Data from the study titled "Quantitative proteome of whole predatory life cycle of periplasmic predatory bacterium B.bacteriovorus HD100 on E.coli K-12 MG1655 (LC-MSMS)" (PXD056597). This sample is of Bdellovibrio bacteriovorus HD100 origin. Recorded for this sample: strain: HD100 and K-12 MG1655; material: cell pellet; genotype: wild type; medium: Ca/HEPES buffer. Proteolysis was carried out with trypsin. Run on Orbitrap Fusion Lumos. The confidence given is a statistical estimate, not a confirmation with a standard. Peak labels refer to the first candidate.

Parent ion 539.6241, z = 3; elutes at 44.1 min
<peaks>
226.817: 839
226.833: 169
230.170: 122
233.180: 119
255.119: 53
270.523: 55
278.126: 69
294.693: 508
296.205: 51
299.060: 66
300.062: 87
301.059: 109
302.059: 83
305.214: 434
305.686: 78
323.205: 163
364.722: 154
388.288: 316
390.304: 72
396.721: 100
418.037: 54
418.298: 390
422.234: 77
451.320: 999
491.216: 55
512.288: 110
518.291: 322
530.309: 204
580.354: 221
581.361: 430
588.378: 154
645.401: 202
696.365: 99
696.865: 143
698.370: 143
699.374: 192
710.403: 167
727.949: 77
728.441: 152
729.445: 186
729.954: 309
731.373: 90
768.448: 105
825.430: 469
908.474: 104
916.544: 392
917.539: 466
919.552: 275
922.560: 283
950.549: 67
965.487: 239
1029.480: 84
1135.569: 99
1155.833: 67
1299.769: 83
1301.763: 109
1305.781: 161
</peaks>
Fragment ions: 451.320: y1 | 588.378: y2 | 294.693: y2²⁺ | 645.401: y3 | 323.205: y3²⁺ | 396.721: y4²⁺ | 418.298: b1 | 581.361: b2 | 710.403: b3 | 825.430: b4 | 1029.480: b6 | 728.441: y4-CH4SO | 364.722: y4-CH4SO²⁺ | 1135.569: y7-CH4SO | 908.474: b5-CH4SO | 965.487: b6-CH4SO | 390.304: a1 | 518.291: p-CH4SO³⁺ | 305.214: cleaved tag
Candidates, best first:
1) (+304.21)-LYEDM(+15.99)GHK(+304.21) (confidence 99%)
Chemical formula: C59[13C]14H115N13[15N]4O21S | Calculated monoisotopic mass: 1615.8525 Da | Precursor mass error: -1.3 ppm | Explained intensity: 46% | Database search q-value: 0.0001 | Protein: Dephospho-CoA kinase (coaE, Q6MIK8) | Residues: 101-108 | Species: Bdellovibrio bacteriovorus | Observed mass: 1615.850 Da